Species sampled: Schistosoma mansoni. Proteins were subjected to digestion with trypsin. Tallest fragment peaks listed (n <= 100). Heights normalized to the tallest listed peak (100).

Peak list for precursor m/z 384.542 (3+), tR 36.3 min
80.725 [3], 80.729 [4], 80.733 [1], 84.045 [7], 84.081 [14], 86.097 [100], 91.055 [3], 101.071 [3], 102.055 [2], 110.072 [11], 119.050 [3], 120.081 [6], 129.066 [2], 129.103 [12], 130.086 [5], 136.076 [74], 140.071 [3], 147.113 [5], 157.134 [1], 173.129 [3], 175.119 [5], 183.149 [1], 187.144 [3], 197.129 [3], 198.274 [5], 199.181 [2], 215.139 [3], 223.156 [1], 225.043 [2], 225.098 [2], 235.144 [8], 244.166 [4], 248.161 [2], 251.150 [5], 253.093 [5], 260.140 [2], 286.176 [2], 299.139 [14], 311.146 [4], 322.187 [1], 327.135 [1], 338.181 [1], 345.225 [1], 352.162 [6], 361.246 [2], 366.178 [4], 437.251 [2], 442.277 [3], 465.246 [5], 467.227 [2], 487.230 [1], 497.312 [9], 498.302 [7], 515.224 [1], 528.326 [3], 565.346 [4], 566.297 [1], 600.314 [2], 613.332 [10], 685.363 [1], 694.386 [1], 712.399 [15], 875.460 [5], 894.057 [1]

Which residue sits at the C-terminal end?
Lysine (K).

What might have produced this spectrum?
- IYYVDHLTK - 0.99

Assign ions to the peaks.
{"y1": 147.113, "y2": 248.161, "y3": 361.246, "y4": 498.302, "y5": 613.332, "y6": 712.399, "y7": 875.460, "y1-H2O": 129.103, "y1-NH3": 130.086, "y6-H2O": 694.386, "int LT-CO": 187.144, "int LT-H2O": 197.129, "int LT": 215.139, "int HL-CO": 223.156, "int DH-CO": 225.098, "int HL": 251.150, "int DH": 253.093, "int YY-CO": 299.139, "int YY": 327.135, "int VDH": 352.162, "int DHL": 366.178, "int VDHL": 465.246, "int DHLT": 467.227, "int YVDH": 515.224, "imm. K-NH3": 84.081, "imm. L/I": 86.097, "imm. H": 110.072, "imm. Y": 136.076}

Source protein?
HECT-type E3 ubiquitin transferase (G4VLH9), residues 264 to 272.